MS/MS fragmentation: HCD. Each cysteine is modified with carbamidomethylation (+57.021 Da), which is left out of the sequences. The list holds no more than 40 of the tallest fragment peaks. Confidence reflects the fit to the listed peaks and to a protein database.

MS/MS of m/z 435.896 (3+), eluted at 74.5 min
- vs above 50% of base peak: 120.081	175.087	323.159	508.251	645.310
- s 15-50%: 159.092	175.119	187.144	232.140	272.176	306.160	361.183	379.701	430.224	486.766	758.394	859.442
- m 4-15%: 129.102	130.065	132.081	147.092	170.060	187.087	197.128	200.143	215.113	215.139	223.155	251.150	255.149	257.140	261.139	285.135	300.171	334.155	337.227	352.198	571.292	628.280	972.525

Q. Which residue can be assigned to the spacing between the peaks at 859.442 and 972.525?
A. The distance between the peaks is 113.083, which fits the residue mass of leucine or isoleucine (L/I), 113.084.

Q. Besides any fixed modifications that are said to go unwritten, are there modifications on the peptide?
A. No, nothing to report.

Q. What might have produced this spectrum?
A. FWLTLHFEGR - very strong, 99%

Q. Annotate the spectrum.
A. 120.08 (imm(F)); 159.09 (imm(W)); 175.12 (y1); 187.14 (internal LT-CO); 197.13 (internal LT-H2O); 215.11 (y2-NH3); 215.14 (internal LT); 223.16 (internal LH-CO); 232.14 (y2); 251.15 (internal LH); 257.14 (internal HF-CO); 272.18 (internal WL-CO); 285.14 (internal HF); 300.17 (internal WL); 306.16 (a2); 323.16 (y5++); 334.16 (b2); 352.20 (internal TLH); 361.18 (y3); 379.70 (y6++); 430.22 (y7++); 486.77 (y8++); 508.25 (y4); 571.29 (y9-NH3++); 628.28 (y5-NH3); 645.31 (y5); 758.39 (y6); 859.44 (y7); 972.53 (y8)

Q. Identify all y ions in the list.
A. y1, y2, y3, y4, y5, y6, y7 and y8.

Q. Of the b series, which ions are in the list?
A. b2.

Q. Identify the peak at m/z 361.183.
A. m/z 361.183 is labelled y3, which refers to the last 3 residues (EGR), charge 1+.

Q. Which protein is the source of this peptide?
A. Protein-glutamine gamma-glutamyltransferase 2 (TGM2, P21980), residues 39 to 48.